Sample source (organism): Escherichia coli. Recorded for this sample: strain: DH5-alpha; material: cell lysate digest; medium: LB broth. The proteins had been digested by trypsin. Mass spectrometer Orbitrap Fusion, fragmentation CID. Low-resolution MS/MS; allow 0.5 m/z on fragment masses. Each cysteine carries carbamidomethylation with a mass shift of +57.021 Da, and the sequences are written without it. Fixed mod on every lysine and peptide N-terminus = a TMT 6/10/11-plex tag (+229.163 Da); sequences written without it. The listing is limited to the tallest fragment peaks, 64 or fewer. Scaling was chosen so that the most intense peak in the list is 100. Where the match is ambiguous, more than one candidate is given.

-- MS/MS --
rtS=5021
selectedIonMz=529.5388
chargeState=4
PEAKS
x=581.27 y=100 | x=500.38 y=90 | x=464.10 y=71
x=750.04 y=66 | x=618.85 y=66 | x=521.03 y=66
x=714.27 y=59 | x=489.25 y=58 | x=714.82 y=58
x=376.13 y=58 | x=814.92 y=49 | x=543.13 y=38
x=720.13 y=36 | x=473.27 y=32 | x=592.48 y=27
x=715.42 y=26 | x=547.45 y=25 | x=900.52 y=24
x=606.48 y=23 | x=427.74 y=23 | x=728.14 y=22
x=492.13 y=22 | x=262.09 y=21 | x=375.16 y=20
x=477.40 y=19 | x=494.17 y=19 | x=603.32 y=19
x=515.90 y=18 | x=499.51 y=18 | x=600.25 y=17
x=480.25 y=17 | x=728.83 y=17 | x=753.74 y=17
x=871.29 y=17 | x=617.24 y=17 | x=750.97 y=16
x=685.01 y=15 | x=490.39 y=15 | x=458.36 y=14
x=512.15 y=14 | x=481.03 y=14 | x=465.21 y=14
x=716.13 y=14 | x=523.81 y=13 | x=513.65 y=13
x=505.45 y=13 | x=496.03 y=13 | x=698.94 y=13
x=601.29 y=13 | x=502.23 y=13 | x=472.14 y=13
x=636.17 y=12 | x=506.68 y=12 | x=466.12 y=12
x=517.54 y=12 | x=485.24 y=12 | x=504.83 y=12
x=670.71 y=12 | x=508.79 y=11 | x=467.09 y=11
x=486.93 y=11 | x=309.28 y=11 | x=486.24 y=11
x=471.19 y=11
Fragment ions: 262.09 is y2+ | 375.16 is y3+ | 471.19 is y4-H2O+ | 489.25 is y4+ | 490.39 is y4+ iso1 | 617.24 is y5+ | 714.27 is b11++ | 750.04 is b12++
Best candidate: SVMIDASHLPFAQNISR (99%)
Mods: only the fixed ones; Chemical formula: C90[13C]4H152N25[15N]O27S; Calculated monoisotopic mass: 2114.1145 Da; Error: +5.5 ppm; Share of listed intensity explained: 16%; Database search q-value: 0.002; Protein match: D-tagatose-1,6-bisphosphate aldolase subunit GatY (gatY, Q8X4R2); Position in protein: 100-116; Taxon: Escherichia coli; Measured neutral mass: 2114.126 Da